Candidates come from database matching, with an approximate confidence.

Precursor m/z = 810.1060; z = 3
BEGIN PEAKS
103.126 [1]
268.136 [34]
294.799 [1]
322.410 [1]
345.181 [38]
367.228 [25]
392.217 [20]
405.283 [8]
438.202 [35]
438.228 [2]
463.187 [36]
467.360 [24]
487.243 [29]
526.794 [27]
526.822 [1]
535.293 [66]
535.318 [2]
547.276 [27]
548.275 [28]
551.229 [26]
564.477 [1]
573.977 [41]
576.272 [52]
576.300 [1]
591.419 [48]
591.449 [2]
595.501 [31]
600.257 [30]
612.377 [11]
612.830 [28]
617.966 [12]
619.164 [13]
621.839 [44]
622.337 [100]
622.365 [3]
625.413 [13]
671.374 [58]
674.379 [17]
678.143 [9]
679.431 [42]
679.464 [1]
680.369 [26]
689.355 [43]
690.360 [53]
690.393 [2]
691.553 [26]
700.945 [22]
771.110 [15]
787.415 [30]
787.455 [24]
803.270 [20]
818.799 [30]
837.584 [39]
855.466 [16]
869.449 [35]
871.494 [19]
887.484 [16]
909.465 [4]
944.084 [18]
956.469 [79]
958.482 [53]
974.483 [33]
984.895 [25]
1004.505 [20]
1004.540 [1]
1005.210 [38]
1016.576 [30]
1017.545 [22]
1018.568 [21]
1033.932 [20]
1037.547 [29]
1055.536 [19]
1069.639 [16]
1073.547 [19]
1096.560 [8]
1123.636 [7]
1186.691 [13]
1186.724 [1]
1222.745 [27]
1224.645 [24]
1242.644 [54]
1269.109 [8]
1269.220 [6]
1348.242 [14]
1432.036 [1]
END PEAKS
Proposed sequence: IADFELPSTIVPEQTIEIPSTK
Assignment confidence: high
Modified residues: none
Theoretical neutral mass: 2427.2785 Da
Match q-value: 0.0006
Peaks accounted for: 463.187 = internal ADFE | 548.275 = a5+ | 576.272 = b5+ | 612.830 = y11-H2O++ | 621.839 = y11++ | 671.374 = y12++ | 674.379 = y6+ | 689.355 = b6+ | 787.455 = y7+ | 871.494 = y8-NH3+ | 956.469 = b9-H2O+ | 974.483 = b9+ | 1016.576 = y9+ | 1224.645 = y11-H2O+

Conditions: Enzymatic digestion was performed using trypsin.